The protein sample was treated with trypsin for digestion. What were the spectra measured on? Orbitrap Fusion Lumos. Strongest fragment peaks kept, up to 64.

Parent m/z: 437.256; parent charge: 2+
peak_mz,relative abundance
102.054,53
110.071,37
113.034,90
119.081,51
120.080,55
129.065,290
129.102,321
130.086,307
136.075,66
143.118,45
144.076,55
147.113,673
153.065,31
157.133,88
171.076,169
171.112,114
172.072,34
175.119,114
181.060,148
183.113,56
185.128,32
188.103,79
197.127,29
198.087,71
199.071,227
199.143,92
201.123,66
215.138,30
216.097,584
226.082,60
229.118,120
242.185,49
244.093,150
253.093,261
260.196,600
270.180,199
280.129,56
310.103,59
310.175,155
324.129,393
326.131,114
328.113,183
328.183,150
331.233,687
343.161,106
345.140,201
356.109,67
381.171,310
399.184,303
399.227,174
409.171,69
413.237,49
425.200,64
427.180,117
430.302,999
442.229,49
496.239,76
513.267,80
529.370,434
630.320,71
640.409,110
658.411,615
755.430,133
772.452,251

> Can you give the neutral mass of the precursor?
It comes to 872.497 Da, via (m/z − 1.00728) × 2.

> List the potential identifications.
* TNEVVAIK	0.99

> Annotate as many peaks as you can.
y4 430.302
y3 331.233
y1 147.113
y6 658.411
y2 260.196
b2 216.097
y5 529.370
y1-H2O 129.102
y1-NH3 130.086
y7 772.452
b2-NH3 199.071
b3 345.140
int. VVA 270.180
b3-NH3 328.113
int. NE 244.093
y7-NH3 755.430
int. EV 229.118
b4-NH3 427.180
int. VA 171.112
int. NEV 343.161
int. VV 199.143
int. AI-CO 157.133
a2 188.103
b2-H2O 198.087
int. EV-CO 201.123
int. NE-H2O 226.082
E immonium 102.054
y2-H2O 242.185
int. NEVV 442.229
int. VA-CO 143.118
int. AI 185.128

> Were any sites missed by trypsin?
No.

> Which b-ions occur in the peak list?
b2 and b3.

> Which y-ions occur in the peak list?
y1, y2, y3, y4, y5, y6 and y7.